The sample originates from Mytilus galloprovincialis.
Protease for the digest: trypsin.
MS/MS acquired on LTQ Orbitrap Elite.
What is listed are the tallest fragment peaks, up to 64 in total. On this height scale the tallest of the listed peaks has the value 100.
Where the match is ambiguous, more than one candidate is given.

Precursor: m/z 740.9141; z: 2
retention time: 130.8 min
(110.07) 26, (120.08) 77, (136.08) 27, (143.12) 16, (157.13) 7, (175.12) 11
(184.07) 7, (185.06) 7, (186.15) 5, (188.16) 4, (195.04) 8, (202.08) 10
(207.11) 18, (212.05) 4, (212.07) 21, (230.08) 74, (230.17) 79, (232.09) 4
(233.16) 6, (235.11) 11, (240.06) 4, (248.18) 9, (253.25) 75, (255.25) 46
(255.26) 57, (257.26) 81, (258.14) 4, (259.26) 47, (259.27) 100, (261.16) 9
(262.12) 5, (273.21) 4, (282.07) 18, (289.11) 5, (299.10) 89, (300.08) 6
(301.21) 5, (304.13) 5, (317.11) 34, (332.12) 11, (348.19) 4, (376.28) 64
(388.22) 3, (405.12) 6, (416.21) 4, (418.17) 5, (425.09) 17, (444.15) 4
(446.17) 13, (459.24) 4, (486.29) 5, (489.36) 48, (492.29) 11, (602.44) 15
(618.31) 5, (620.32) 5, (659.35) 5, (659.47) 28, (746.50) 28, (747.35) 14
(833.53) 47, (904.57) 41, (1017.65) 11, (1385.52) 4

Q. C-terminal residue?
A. Lysine, K.

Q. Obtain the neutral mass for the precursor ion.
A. From (m/z − 1.00728) × 2 we get 1479.814 Da.

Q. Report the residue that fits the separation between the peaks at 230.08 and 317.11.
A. Between the peaks lies a gap of 87.03, matching serine (S), for which the residue mass is 87.03.

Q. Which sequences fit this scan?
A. NDSFLASSGLLK[+229.1629] [secure]

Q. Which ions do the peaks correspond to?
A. 120.08 immonium F; 202.08 a2; 207.11 internal SF-CO; 212.07 b2-H2O; 230.08 b2; 230.17 intact tag; 232.09 internal SSG; 233.16 internal FL-CO; 235.11 internal SF; 258.14 internal SGL; 261.16 internal FL; 289.11 a3; 299.10 b3-H2O; 300.08 b3-NH3; 317.11 b3; 348.19 internal SFL; 376.28 y1; 446.17 b4-H2O; 489.36 y2; 602.44 y3; 659.47 y4; 746.50 y5; 833.53 y6; 904.57 y7; 1017.65 y8

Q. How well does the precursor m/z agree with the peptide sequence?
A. The computed m/z is 740.9141; the error is therefore 0.0 ppm.